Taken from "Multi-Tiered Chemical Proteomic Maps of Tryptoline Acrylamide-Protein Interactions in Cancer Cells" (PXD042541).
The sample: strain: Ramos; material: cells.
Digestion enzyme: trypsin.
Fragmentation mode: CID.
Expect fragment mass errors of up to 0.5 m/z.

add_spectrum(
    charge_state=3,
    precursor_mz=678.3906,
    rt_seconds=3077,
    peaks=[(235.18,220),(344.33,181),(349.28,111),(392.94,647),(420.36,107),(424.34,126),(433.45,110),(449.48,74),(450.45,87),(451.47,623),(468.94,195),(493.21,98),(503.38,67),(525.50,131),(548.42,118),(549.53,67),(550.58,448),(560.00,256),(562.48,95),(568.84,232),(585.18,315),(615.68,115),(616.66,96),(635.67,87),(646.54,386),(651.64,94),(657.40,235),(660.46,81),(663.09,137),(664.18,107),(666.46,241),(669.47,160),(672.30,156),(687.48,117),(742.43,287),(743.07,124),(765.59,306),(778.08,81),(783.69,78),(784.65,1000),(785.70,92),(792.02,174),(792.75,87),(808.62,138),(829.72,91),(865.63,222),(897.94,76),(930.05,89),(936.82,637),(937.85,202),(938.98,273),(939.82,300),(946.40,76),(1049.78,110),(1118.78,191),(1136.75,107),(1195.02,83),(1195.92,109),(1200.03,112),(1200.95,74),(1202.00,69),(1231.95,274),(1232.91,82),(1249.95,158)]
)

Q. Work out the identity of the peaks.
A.
y4: 784.65
y4++: 392.94
b7: 936.82
y1: 451.47
y2: 550.58
y8++: 585.18
b12++: 742.43
b9-H2O++: 560.00
b6: 865.63
b7 isotope: 937.85
b7++: 468.94
b9-H2O: 1118.78
b13++ or y12-H2O++: 792.02
b10: 1249.95
b8++: 525.50
y3: 687.48
b8: 1049.78
b2: 433.45
b9: 1136.75
y6++: 493.21
b3: 562.48
y4 isotope: 785.70
y13++: 829.72
y5: 897.94
y5++: 449.48

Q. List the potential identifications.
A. [TMTpro]-AGESTDALSLPHVK[TMTpro] (99%)

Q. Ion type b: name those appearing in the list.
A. b2, b3, b6, b7, b8, b9, b10 and b12.

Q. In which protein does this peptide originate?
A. Potassium voltage-gated channel subfamily KQT member 5 (KCNQ5, Q9NR82), residues 917 to 930.